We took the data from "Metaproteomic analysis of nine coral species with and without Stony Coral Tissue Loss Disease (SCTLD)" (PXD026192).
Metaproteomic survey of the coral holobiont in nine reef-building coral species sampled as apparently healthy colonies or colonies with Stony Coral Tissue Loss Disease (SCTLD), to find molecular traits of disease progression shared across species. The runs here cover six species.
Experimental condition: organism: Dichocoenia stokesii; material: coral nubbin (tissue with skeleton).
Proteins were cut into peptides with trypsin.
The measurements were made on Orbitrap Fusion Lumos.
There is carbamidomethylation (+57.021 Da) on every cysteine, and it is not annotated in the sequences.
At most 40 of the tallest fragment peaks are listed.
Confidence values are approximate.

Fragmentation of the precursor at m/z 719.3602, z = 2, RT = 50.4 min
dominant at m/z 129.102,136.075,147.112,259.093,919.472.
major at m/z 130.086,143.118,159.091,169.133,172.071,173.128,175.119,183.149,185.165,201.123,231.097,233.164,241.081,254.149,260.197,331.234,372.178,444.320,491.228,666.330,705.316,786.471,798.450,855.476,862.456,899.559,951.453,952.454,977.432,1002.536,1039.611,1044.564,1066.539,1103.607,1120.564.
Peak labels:
y1 +K	147.112
y5	666.330
y7 +PV	862.456
y8 +G	919.472
y9 +F	1066.539
b2 +EE	259.093
b3 +I	372.178
y1-H2O	129.102
y1-NH3	130.086
y7-CH4SO	798.450
y8-CH4SO	855.476
y9-CH4SO	1002.536
b2-H2O	241.081
a2	231.097
int. GPV	254.149
Suggested sequence: EEIFGPVM[Oxidation]QIMK, 70% / EEIFGPVMQIM[Oxidation]K, 30%